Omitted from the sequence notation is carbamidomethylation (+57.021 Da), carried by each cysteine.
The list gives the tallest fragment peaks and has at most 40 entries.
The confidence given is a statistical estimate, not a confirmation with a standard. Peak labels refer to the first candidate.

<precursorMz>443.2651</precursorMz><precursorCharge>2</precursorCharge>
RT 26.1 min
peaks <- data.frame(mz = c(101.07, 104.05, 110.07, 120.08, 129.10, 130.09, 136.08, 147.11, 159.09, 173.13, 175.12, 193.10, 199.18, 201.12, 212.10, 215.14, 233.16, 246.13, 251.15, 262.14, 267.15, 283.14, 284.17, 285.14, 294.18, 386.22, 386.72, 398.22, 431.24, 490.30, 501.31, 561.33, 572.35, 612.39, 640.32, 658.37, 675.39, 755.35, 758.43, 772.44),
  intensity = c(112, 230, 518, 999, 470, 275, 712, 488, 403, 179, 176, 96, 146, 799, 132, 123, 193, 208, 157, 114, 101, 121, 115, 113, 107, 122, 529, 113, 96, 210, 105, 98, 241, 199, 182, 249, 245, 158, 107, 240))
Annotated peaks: 147.11: y1; 294.18: y2; 490.30: y4; 561.33: y5; 675.39: y6; 772.44: y7; 386.72: y7 2+; 129.10: y1-H2O; 130.09: y1-NH3; 283.14: internal-PNA; 120.08: imm(F)
Assignment: LPNAPVFK (confidence 90%); alternatively LFHLIDK (confidence 5%)
PTMs: none | Formula: C43H68N10O10 | Calculated monoisotopic mass: 884.5120 Da | Error: +4.1 ppm | Matched intensity: 38% | Bond coverage: 6 of 7 | Measured neutral mass: 884.516 Da | Residues whose order the peaks leave open: P5-V6

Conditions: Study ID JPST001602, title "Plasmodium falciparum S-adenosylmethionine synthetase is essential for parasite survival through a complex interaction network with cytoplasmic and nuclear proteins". Recorded for this sample: organism: Plasmodium falciparum; strain: NF54; extract: streptavidin pull-down of biotinylated proteins; method: nanoLC-MS/MS Orbitrap Exploris 480 DDA positive mode. Cleaved with trypsin. The method of fragmentation was HCD.